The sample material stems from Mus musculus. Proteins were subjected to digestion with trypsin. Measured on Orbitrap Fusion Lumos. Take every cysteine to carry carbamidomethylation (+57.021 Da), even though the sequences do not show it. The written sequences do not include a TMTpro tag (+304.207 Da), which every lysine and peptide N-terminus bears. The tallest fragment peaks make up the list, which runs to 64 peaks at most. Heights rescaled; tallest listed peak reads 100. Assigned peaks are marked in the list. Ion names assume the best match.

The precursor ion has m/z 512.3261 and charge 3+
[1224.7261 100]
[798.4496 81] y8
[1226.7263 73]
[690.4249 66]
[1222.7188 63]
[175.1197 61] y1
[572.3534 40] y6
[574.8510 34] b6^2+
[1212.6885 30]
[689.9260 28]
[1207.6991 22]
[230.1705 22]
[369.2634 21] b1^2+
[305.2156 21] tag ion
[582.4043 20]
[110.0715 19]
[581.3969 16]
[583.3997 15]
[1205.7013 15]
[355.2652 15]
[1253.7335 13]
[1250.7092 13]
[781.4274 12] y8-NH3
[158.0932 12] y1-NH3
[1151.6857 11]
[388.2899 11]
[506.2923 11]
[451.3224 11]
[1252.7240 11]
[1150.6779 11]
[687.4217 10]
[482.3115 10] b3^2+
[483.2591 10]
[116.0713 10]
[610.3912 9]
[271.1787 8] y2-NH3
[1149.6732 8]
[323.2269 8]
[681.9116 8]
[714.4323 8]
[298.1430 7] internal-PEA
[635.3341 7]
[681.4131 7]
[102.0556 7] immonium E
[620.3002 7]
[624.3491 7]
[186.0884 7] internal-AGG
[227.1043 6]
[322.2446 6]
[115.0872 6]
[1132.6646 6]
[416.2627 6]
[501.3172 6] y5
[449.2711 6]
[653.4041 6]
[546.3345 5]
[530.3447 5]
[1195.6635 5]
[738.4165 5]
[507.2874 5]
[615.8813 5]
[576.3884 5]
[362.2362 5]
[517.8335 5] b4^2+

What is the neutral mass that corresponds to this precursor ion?
By the relation M = (m/z − 1.00728) × 3, M is 1533.956 Da.

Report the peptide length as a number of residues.
Number of residues: 9.

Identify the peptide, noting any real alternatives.
KPEAGGVIR
Match confidence: near certain

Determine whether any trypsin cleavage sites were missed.
There are none.

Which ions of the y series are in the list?
y1, y5, y6 and y8.